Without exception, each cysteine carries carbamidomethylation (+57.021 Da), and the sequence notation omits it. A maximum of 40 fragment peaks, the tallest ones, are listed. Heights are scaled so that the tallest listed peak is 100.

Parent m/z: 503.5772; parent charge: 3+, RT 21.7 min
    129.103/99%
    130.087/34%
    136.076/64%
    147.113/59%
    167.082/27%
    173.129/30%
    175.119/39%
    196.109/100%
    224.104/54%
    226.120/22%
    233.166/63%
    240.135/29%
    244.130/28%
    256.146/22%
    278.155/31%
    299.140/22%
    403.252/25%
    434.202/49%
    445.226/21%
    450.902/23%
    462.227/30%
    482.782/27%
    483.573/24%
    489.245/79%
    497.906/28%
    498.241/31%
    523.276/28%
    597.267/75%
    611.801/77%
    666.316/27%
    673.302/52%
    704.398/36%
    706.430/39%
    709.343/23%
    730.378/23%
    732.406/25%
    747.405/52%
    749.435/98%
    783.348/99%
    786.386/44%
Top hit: DK(carb)DLAHIEEHMK
How sure: possible
Competing matches: (carb)-DKDLAHIEEHMK - unlikely
The fragments leave the site open.
Precursor neutral mass: 1507.710 Da
Matched peaks (first sequence):
y1 147.113
y2 278.155
y5 673.302
y6 786.386
y7 2+ 462.227
y10 2+ 611.801
y1-H2O 129.103
y1-NH3 130.087
prec-NH3 3+ 497.906
prec-NH3 3+ isotope 498.241

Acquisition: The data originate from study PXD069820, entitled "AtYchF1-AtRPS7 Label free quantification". The sample analysed here came from Arabidopsis thaliana. Conditions of this sample: material: whole seedlings; time: 11 days old. Digestion: trypsin. Instrument: Orbitrap Fusion Lumos; fragmentation: HCD.